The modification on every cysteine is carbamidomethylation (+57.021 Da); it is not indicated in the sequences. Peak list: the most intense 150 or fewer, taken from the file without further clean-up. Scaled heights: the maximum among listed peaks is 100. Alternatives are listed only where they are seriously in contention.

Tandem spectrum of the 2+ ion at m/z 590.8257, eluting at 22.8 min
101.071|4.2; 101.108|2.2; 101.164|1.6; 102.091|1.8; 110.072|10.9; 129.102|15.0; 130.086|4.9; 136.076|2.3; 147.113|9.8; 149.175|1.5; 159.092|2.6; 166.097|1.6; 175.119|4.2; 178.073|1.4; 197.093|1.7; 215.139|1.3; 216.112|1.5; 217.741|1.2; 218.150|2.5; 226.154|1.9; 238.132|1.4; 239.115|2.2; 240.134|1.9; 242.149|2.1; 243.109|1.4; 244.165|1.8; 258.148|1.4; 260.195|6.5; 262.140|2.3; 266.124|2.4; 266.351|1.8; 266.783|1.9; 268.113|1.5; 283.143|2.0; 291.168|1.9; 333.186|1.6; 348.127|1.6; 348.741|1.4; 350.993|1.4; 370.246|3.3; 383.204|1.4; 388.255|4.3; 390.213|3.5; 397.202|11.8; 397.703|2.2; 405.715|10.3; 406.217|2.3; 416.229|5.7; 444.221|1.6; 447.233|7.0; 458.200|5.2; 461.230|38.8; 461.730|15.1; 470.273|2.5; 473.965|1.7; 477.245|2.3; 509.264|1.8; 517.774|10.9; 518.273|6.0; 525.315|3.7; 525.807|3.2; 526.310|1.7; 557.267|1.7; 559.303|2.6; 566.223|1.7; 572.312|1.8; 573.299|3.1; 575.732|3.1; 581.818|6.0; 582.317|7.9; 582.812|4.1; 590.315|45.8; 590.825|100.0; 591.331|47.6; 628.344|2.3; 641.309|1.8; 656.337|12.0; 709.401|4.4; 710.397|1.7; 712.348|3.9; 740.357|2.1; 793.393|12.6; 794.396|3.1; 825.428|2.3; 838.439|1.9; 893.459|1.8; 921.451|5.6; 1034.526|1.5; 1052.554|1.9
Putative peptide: RGEDVVHQLK
Chance of being right: 99%
Modified residues: none; Theoretical neutral mass: 1179.6360 Da; Precursor mass error: +0.7 ppm; Matched intensity: 67%; Backbone bonds with an ion: 6 of 9; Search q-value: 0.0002; From protein: Uncharacterized protein (Mp_5g00390, A0AAF6BDF6); Residues: 119-128; Taxon: Marchantia polymorpha; Neutral mass: 1179.637 Da
Fragment matches: 101.071 (imm Q), 101.108 (imm K), 110.072 (imm H), 129.102 (y1-H2O), 130.086 (y1-NH3), 147.113 (y1), 242.149 (internal-QL), 260.195 (y2), 266.124 (internal-HQ), 370.246 (y3-H2O), 388.255 (y3), 397.202 (b7 2+), 397.703 (b7 2+ 13C), 458.200 (b4), 461.230 (b8 2+), 461.730 (b8 2+ 13C), 509.264 (b9-NH3 2+), 517.774 (b9 2+), 518.273 (b9 2+ 13C), 525.315 (y4), 557.267 (b5), 581.818 (parent-H2O 2+), 582.317 (parent-NH3 2+), 590.825 (parent 2+), 591.331 (parent 2+ 13C), 628.344 (a6), 656.337 (b6), 793.393 (b7), 794.396 (b7 13C), 893.459 (a8), 921.451 (b8), 1034.526 (b9)

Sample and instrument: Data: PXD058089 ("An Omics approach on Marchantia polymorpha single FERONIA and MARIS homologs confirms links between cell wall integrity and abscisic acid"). The sample was prepared from Marchantia polymorpha. Experimental condition: run type: fraction series; material: thallus with rhizoids; pooled conditions: Tak-1, Tak-2, Mpfer-1, Mpmri-1; extract: strong cation exchange fractionation; fraction: SCX fraction 8. Enzyme used for proteolysis: trypsin. Tandem mass spectra were obtained on Q Exactive Plus by means of HCD fragmentation.